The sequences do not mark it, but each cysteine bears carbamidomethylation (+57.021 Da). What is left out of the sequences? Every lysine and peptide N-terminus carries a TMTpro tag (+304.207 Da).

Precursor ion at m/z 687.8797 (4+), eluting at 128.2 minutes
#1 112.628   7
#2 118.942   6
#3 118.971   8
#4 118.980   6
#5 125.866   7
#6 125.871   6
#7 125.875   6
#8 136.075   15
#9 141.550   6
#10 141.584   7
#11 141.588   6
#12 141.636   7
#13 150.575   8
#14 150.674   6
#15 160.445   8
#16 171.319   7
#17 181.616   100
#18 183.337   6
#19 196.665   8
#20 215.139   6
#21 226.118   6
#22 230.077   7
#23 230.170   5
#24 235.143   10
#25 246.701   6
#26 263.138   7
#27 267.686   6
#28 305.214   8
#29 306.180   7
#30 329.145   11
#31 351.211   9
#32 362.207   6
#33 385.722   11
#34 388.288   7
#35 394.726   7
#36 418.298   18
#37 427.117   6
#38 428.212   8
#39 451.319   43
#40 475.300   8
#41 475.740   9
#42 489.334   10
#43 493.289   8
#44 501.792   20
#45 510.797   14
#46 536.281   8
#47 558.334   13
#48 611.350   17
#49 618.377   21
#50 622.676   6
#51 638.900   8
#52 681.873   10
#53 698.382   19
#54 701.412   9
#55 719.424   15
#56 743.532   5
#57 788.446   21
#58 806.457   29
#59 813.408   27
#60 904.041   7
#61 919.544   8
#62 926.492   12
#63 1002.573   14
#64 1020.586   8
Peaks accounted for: 136.08 Y immonium, 305.21 intact tag, 306.18 y2^2, 329.15 internal NDV, 362.21 internal VVY, 418.30 b1, 428.21 internal NDVV, 451.32 y1, 489.33 b2, 611.35 y2, 618.38 b3, 698.38 y3, 701.41 b4-H2O, 719.42 b4, 788.45 b5-H2O, 806.46 b5, 813.41 y4, 919.54 b6, 926.49 y5, 1002.57 b7-H2O, 1020.59 b7
Best match: IAETSITINDVVYVIDSCK, high
Mods: only the fixed ones; Error: -0.6 ppm; Explained intensity: 44%; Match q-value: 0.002; Source protein: ATP-dependent RNA helicase A (DHX9, Q08211); Measured neutral mass: 2747.490 Da; Specificity: one end was not made by the enzyme; Order not shown by the fragments: I8-V14

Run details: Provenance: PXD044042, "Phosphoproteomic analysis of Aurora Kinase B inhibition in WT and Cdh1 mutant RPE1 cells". The sample originates from Homo sapiens. Conditions of this sample: strain: RPE1; material: cells; tmt mix: wild type and Cdh1 mutant, barasertib and untreated. enzyme=trypsin. Fragmentation was carried out by HCD, with Orbitrap Eclipse as the instrument.